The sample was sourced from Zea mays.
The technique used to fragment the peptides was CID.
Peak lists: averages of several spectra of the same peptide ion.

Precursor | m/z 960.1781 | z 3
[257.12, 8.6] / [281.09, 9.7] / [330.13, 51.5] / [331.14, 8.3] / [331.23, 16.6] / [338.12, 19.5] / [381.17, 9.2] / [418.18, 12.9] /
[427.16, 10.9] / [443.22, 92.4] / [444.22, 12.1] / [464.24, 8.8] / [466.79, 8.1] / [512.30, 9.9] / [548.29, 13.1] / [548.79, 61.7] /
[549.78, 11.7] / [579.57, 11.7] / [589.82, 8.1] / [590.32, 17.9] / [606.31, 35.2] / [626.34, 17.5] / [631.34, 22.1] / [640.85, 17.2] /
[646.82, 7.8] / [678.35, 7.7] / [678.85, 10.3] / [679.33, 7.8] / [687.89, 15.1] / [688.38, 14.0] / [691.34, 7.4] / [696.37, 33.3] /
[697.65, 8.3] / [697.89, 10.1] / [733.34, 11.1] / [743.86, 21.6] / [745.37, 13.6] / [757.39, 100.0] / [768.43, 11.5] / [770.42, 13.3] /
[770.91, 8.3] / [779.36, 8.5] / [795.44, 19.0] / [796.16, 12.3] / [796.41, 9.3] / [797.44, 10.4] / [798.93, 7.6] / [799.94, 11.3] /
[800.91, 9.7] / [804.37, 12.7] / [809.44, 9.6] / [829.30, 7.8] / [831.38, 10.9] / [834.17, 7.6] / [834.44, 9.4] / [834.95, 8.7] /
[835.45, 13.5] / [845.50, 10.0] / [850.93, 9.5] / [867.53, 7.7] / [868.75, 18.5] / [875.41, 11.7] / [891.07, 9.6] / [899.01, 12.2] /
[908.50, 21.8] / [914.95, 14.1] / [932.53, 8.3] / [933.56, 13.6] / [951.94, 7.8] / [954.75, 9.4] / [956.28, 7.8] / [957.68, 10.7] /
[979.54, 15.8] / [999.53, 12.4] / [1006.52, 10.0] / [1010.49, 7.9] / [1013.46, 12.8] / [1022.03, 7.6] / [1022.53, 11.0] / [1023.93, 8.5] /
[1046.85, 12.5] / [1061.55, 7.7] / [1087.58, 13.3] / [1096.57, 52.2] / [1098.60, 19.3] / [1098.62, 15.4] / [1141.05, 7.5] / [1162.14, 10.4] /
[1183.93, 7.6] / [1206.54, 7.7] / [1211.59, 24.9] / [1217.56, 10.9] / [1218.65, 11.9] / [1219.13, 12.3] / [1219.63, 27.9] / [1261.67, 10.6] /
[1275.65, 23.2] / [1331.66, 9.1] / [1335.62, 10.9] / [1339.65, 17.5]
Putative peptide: NSQLPGVVLAAQTLFGADPEIPDDVLAK, 99%
Mods: none
Elemental formula: C129H208N32O42
Theoretical neutral mass: 2877.5124 Da
Intensity explained: 45%
Stretches of unproven order: N1-Q3, P5-V7, T13-L14, G16-A17, E20-I21, P22-V25, L26-K28
Peak assignments: {"y3": 331.23, "y7": 757.39, "y9": 999.53, "y10": 1096.57, "y10 2+": 548.79, "y11": 1211.59, "y11 2+": 606.31, "y13": 1339.65, "y14 2+": 743.86, "y16 2+": 850.93, "y17 2+": 914.95, "y24 2+": 1218.65, "b3": 330.13, "b4": 443.22, "b7": 696.37, "b8": 795.44, "b9": 908.50, "b10": 979.54, "b7-H2O": 678.35, "b7-NH3": 679.33, "b13-H2O": 1261.67, "b3 isotope": 331.14, "b4 isotope": 444.22, "y24 2+ isotope": 1219.13, "y24 2+ 2nd isotope": 1219.63}